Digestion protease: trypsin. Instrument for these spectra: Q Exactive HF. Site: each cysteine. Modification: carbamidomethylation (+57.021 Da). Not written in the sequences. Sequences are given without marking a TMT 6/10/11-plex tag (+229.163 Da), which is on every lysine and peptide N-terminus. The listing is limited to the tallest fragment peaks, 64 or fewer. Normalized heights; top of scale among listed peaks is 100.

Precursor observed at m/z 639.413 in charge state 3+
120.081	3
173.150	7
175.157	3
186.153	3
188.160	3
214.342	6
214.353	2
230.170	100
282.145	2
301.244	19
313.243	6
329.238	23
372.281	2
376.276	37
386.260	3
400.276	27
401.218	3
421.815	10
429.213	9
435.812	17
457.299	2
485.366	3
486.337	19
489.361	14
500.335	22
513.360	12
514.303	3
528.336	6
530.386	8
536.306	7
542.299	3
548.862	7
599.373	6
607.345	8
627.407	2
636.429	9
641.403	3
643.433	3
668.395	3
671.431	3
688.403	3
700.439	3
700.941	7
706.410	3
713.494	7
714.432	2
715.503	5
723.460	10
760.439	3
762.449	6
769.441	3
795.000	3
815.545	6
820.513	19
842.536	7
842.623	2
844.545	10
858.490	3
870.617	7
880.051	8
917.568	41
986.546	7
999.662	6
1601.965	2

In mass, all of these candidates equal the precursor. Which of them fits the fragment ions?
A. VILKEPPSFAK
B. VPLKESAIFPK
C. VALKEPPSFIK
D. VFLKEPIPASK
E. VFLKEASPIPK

C

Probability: 99%
Annotated peaks: imm. F 120.081, cleaved tag 230.170, internal-PPS 282.145, a(1) 301.244, b(1) 329.238, a(2) 372.281, y(1) 376.276, b(2) 400.276, internal-PPSF 429.213, b(4)^2 435.812, a(3) 485.366, y(2) 489.361, b(5)^2 500.335, b(3) 513.360, internal-PPSFI 542.299, b(6)^2 548.862, y(3) 636.429, internal-ALKE 671.431, b(9)^2 714.432, y(4) 723.460, y(5) 820.513, a(4) 842.623, b(4) 870.617, y(6) 917.568, b(5) 999.662
Probably mixed in: QVAASTAQLLVACK [z=3] - b(2) 457.299, b(3) 528.336, y(2) 536.306, b(4) 599.373, y(3) 607.345, y(4) 706.410, b(7) 858.490, b(8) 986.546